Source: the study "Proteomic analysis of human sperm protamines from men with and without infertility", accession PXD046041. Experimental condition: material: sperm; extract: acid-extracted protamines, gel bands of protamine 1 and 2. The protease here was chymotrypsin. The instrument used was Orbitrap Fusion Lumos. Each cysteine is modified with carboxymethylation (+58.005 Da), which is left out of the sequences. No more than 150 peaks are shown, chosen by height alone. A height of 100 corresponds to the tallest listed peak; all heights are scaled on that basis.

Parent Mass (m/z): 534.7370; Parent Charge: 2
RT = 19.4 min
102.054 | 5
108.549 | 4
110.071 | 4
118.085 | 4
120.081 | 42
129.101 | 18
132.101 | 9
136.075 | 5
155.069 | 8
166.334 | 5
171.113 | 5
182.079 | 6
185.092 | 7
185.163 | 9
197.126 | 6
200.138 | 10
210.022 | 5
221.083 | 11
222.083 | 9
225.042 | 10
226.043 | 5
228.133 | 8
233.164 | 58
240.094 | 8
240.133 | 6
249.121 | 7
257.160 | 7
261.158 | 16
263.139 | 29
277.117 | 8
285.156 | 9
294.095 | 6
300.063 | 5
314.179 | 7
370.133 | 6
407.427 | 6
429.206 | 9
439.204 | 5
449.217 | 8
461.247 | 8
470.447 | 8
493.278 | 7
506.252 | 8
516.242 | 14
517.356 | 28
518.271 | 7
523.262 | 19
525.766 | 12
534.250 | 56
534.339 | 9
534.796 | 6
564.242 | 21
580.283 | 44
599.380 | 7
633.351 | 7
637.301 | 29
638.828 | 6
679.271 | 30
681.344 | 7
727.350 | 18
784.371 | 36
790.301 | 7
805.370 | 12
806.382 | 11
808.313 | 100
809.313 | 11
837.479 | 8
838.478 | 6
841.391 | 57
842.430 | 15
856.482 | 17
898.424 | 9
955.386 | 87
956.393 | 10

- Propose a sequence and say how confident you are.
  IFEDDRCL - almost certain

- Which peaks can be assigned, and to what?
  102.054  Imm-E
120.081  Imm-F
132.101  y1
233.164  a2
261.158  b2
449.217  y3
564.242  y4
679.271  y5
790.301  y6-H2O
808.313  y6
809.313  y6 iso1
955.386  y7
956.393  y7 iso1

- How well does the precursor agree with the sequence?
  The error is +0.1 ppm, given a calculated m/z of 534.7370.

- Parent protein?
  Adenosine 5'-monophosphoramidase HINT1 (HINT1, P49773), residues 32 to 39.